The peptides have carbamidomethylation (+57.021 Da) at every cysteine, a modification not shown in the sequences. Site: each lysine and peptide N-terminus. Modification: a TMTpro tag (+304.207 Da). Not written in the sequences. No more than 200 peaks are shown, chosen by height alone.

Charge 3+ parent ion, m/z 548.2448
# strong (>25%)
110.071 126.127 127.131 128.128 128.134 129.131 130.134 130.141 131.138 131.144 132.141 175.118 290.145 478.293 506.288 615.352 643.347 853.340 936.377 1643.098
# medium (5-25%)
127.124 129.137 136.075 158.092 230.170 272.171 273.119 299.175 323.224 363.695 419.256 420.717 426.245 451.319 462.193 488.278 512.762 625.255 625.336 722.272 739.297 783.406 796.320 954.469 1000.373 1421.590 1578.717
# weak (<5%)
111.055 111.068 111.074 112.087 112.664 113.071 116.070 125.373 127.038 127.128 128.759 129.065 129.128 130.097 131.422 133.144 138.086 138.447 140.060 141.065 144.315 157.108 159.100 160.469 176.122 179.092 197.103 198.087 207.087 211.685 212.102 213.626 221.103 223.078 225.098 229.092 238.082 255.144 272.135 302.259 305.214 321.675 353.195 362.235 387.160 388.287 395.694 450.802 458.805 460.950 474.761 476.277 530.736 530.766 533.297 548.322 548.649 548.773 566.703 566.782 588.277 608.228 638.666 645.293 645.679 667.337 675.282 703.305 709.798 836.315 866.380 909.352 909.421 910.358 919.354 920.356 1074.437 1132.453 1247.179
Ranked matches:
  GGSHM[Oxidation]GGNYGDDR	0.99
Modifications: oxidation on M5
Chemical formula: C59[13C]7H100N20[15N]2O25S
Error: -0.0 ppm
Matched intensity: 79%
Cleavages seen: 11 of 12
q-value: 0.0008
Neutral mass: 1641.713 Da
Peptide ends: one end was not made by the enzyme
Order taken from the database: G10-D11
Assignments: 110.071 immonium H, 111.074 immonium H 13C, 112.087 immonium R-NH3, 126.127 tag reporter, 127.124 tag reporter, 127.128 tag reporter, 127.131 tag reporter, 128.128 tag reporter, 128.134 tag reporter, 129.128 tag reporter, 129.131 tag reporter, 129.137 tag reporter, 130.134 tag reporter, 130.141 tag reporter, 131.138 tag reporter, 131.144 tag reporter, 132.141 tag reporter, 133.144 tag reporter, 136.075 immonium Y, 157.108 y1-H2O, 158.092 y1-NH3, 175.118 y1, 176.122 y1 13C, 197.103 SH-CO internal, 207.087 SH-H2O internal, 225.098 SH internal, 229.092 GGN internal, 272.135 y2-H2O, 273.119 y2-NH3, 290.145 y2, 305.214 cleaved tag, 362.235 b1, 387.160 y3-H2O, 395.694 b5++, 419.256 b2, 462.193 y4, 478.293 a3, 488.278 b3-H2O, 506.288 b3, 608.228 y5-NH3, 615.352 a4, 625.255 y5, 625.336 b4-H2O, 643.347 b4, 722.272 y6-NH3, 739.297 y6, 783.406 b6-CH4SO, 796.320 y7, 836.315 y8-NH3, 853.340 y8, 936.377 y9-CH4SO, 954.469 b8-CH4SO, 1000.373 y9

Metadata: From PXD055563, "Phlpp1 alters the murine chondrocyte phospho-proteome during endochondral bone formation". Sample origin: Mus musculus. Recorded for this sample: material: chondrocytes; extract: total protein (unenriched); fraction: 10. Enzyme used for proteolysis: trypsin. Instrument: Orbitrap Fusion Lumos.